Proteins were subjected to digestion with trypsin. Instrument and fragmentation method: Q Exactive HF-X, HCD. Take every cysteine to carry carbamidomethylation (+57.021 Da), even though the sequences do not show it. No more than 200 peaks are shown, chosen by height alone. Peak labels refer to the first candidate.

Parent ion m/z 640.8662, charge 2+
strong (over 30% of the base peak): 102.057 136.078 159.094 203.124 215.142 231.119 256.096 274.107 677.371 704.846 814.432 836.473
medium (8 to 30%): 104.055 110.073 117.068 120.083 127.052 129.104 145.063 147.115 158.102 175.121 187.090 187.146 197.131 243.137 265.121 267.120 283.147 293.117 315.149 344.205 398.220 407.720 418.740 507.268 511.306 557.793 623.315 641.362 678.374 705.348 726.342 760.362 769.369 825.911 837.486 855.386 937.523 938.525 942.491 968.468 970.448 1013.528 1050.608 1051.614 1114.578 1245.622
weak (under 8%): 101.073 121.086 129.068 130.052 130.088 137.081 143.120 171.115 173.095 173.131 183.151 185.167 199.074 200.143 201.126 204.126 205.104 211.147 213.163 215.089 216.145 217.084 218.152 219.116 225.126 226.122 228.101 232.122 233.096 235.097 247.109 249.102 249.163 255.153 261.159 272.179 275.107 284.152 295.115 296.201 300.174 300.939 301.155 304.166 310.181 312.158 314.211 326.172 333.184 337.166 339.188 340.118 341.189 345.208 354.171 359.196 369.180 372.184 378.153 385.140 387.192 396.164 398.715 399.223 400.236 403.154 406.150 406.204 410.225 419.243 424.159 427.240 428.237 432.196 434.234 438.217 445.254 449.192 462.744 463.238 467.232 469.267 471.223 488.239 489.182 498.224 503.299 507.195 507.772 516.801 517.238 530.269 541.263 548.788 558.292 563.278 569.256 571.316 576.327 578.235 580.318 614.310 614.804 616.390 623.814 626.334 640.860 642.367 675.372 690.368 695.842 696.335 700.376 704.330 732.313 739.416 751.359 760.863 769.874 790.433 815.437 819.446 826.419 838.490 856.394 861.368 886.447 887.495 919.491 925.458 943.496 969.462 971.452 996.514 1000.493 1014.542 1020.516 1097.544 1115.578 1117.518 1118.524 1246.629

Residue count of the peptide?
Residue count: 11.

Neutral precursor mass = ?
That works out to 1279.718 Da: (m/z − 1.00728) × 2.

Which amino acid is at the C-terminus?
It is lysine (K).

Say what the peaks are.
147.115: y1; 261.159: y2; 398.220: y3; 511.306: y4; 626.334: y5; 739.416: y6; 836.473: y7; 418.740: y7 2+; 937.523: y8; 469.267: y8 2+; 1050.608: y9; 231.119: b2; 344.205: b3; 445.254: b4; 129.104: y1-H2O; 130.088: y1-NH3; 819.446: y7-NH3; 410.225: y7-NH3 2+; 516.801: y9-H2O 2+; 427.240: b4-H2O; 203.124: a2; 640.860: p 2+; 296.201: internal VLT-H2O; 314.211: internal VLT; 690.368: internal PLDIHN; 104.055: Imm-M; 110.073: Imm-H; 204.126: a2 M+1; 232.122: b2 M+1; 345.208: b3 M+1; 399.223: y3 M+1; 419.243: y7 2+ M+1; 938.525: y8 M+1; 1051.614: y9 M+1

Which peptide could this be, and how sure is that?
{"MVLTPLDIHNK": "almost certain"}
Probably co-isolated: GAWLEYETDAK, charge 2, m/z 641.81; its peaks: 129.068: b2; 218.152: y2; 315.149: b3; 333.184: y3; 428.237: b4; 434.234: y4; 563.278: y5; 726.342: y6; 855.386: y7; 968.468: y8